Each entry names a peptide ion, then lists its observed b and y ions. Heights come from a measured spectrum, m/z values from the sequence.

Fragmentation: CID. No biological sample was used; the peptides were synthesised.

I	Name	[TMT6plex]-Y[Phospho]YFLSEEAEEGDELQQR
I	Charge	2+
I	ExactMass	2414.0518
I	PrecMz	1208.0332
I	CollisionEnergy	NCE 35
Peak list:
• (431.2361 7) = y3
• (473.1999 18) = b1
• (487.7305 1) = y8(2+)
• (544.3202 23) = y4
• (587.7704 6) = y10(2+)
• (636.2632 17) = b2
• (673.3628 100) = y5
• (716.8130 2) = y12(2+)
• (760.3290 2) = y13(2+)
• (783.3316 36) = b3
• (788.3897 12) = y6
• (816.8710 12) = y14(2+)
• (845.4112 58) = y7
• (890.4052 2) = y15(2+)
• (896.4156 64) = b4
• (971.9369 2) = y16(2+)
• (974.4537 46) = y8
• (983.4477 9) = b5
• (1103.4963 29) = y9
• (1112.4904 27) = b6
• (1174.5334 67) = y10
• (1241.5328 44) = b7
• (1303.5760 33) = y11
• (1312.5699 25) = b8
• (1432.6187 20) = y12
• (1441.6125 41) = b9
• (1519.6506 63) = y13
• (1570.6552 45) = b10
• (1627.6766 7) = b11
• (1632.7347 20) = y14
• (1742.7036 53) = b12
• (1779.8032 14) = y15
• (1871.7462 11) = b13
• (1942.8665 14) = y16
• (1984.8302 8) = b14

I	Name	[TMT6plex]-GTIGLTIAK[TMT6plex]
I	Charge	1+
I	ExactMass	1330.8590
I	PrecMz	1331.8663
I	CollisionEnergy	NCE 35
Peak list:
• (376.2757 6) = y1
• (388.2393 6) = b2
• (447.3128 21) = y2
• (501.3234 14) = b3
• (558.3448 35) = b4
• (560.3969 18) = y3
• (661.4446 30) = y4
• (671.4290 49) = b5
• (772.4766 85) = b6
• (774.5287 10) = y5
• (831.5501 56) = y6
• (885.5607 74) = b7
• (944.6342 21) = y7
• (956.5978 100) = b8
• (1045.6819 21) = y8

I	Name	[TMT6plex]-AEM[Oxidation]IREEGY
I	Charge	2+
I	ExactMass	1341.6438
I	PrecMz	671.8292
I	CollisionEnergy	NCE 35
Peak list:
• (239.1026 6) = y2
• (301.2073 7) = b1
• (368.1452 1) = y3
• (383.6901 1) = y6(2+)
• (423.7389 12) = b5(2+)
• (430.2499 24) = b2
• (457.2078 2) = y7(2+)
• (488.2602 39) = b6(2+)
• (497.1878 2) = y4
• (521.7291 21) = y8(2+)
• (552.7815 100) = b7(2+)
• (577.2853 10) = b3
• (581.2922 25) = b8(2+)
• (653.2889 13) = y5
• (690.3694 10) = b4
• (766.3730 7) = y6
• (846.4705 1) = b5
• (913.4084 11) = y7
• (1042.4509 6) = y8
• (1104.5557 2) = b7